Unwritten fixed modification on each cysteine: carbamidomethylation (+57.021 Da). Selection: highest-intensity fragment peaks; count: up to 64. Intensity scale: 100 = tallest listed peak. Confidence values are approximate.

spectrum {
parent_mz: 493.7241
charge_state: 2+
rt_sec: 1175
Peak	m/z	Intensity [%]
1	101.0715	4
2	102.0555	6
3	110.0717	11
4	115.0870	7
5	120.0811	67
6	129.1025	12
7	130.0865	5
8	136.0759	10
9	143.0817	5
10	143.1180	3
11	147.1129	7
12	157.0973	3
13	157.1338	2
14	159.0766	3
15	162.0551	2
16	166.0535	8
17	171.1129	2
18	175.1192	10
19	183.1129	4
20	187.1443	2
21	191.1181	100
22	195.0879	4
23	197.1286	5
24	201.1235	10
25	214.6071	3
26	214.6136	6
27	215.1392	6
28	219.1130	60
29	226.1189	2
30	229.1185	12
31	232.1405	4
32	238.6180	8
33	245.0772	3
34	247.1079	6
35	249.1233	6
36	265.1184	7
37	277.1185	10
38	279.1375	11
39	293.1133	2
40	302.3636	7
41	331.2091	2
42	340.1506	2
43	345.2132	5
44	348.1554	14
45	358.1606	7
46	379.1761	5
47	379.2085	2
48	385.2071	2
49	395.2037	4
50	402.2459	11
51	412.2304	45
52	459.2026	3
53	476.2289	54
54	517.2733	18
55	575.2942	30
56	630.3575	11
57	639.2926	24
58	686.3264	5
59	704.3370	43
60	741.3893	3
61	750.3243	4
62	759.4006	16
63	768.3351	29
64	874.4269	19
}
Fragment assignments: 175.1192 = y1 +R; 379.1761 = y3 +GM[Oxidation]; 476.2289 = y4 +P; 238.6180 = y4 2+; 639.2926 = y5 +Y; 768.3351 = y6 +E; 219.1130 = b2 +AF; 348.1554 = b3 +E; 412.2304 = y4-CH4SO; 459.2026 = y4-NH3; 575.2942 = y5-CH4SO; 704.3370 = y6-CH4SO; 750.3243 = y6-H2O; 191.1181 = a2; 249.1233 = internal FE-CO; 265.1184 = internal EY-CO; 277.1185 = internal FE; 293.1133 = internal EY; 102.0555 = E immonium; 120.0811 = F immonium; 136.0759 = Y immonium
Top candidate: AFEYPGM[Oxidation]R
Estimated probability: 99%
Modifications: oxidation on M7; Monoisotopic mass: 985.4328 Da; Bond coverage: 5 of 7; From protein: SdbC (sdbC, Q6RCR5); Protein positions: 142-149; Measured neutral mass: 985.434 Da; Order taken from the database: A1-F2, G6-M7

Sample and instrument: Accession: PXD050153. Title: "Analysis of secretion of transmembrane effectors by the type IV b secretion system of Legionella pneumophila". Sample source (organism): Legionella pneumophila. Digestion: trypsin. The peptide ions were fragmented by HCD; the mass spectrometer was Q Exactive.